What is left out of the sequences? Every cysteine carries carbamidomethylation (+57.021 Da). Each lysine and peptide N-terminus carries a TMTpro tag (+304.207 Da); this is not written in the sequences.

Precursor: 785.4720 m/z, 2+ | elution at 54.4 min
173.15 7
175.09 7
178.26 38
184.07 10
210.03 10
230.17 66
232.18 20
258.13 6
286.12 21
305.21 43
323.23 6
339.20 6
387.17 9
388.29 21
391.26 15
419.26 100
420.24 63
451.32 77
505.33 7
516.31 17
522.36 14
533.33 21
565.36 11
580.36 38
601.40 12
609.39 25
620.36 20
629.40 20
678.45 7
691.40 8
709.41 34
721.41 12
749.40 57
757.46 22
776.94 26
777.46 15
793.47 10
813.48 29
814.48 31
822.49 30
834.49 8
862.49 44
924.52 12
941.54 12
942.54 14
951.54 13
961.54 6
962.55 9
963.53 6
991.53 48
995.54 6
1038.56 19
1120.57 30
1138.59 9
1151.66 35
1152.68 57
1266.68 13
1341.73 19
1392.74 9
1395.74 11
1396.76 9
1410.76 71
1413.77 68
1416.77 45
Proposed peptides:
  NPIQGFSAK (confidence 90%)
Mods: only the fixed ones
Calculated monoisotopic mass: 1568.9172 Da
Precursor mass error: +7.8 ppm
Bonds covered: 8 of 8
From protein: Cytochrome c oxidase subunit 4 isoform 1, mitochondrial (Cox4i1, P19783)
Position in protein: 151-159
Taxon: Mus musculus
Precursor neutral mass: 1568.929 Da
Peptide ends: one end was not made by the enzyme
Peak labels: y1 451.32; y2 522.36; y3 609.39; y5 813.48; y6 941.54; b1 419.26; b2 516.31; b3 629.40; b4 757.46; b5 814.48; b6 961.54; y2-NH3 505.33; y6-NH3 924.52; a1 391.26; a3 601.40; PIQ internal 339.20; tag ion 305.21; y6 13C 942.54

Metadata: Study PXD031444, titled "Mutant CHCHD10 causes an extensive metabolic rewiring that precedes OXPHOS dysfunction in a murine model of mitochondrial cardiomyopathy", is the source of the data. The sample was prepared from Mus musculus. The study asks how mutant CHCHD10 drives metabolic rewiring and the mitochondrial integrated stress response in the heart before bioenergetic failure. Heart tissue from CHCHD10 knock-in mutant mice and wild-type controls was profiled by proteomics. Recorded for this sample: material: heart. Cleavage enzyme: trypsin. Measured on Orbitrap Fusion Lumos (HCD).